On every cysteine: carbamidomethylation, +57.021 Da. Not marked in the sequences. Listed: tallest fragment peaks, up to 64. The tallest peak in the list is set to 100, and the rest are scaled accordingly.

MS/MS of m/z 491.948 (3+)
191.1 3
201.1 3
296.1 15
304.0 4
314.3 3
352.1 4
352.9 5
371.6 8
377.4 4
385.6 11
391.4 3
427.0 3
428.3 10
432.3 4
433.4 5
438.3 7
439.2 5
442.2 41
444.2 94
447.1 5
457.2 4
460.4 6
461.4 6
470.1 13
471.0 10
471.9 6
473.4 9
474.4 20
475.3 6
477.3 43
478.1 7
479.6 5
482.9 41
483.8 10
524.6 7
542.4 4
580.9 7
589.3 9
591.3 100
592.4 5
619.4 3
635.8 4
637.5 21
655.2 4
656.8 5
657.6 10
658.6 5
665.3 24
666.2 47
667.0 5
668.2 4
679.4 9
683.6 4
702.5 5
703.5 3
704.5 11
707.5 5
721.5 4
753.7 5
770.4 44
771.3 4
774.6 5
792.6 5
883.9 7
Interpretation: SLIGK[+43.0058]EVLPFEAK
Chance of being right: 70%
Runners-up: none close
Measured neutral mass: 1472.822 Da
Peak annotations:
296.1 → b_3-H2O or y_5++
314.3 → b_3
352.9 → y_6++
385.6 → b_7++
442.2 → b_8++
542.4 → b_5
580.9 → y_10++
591.3 → y_5
592.4 → y_5 13C
637.5 → y_11++
704.5 → y_6
770.4 → b_7
771.3 → b_7 13C

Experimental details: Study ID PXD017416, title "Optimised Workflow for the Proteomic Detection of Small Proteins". Biological source: Bacillus subtilis subsp. subtilis str. 168. Recorded for this sample: strain: 168 trp+; material: cells; extract: Lys-C digest; method: LTQ Orbitrap Elite, CID. How were the ions fragmented? By CID. Fragments were measured at unit resolution, so match them within 0.5 m/z.